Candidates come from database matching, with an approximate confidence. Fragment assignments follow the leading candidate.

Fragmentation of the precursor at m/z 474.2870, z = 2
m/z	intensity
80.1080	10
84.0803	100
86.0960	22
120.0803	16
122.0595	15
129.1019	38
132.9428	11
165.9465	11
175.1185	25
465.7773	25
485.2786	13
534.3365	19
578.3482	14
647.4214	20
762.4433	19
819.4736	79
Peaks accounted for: {"175.12": "y1 +R", "534.34": "y4 +FLV", "647.42": "y5 +L", "762.44": "y6 +D", "819.47": "y7 +G", "465.78": "precursor-NH3^2", "84.08": "Imm-K-NH3", "86.10": "Imm-L/I", "120.08": "Imm-F"}
Peptide candidates:
#1 KGDLFLVR (firm)
Mods: none
Chemical formula: C44H74N12O11
Calculated monoisotopic mass: 946.5600 Da
Share of listed intensity explained: 74%
Bond coverage: 5 of 7
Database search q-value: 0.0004
Precursor neutral mass: 946.559 Da
Order taken from the database: F5-V7

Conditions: Origin (species): Arabidopsis thaliana. Recorded for this sample: material: seedlings; time: 1 week old; genotype: wild type; treatment: GFP-Trap pull-down; extract: GFP-Trap immunoprecipitate, on-bead digest. Protease used: trypsin. The measurements used Orbitrap Eclipse as the mass spectrometer and HCD for fragmentation.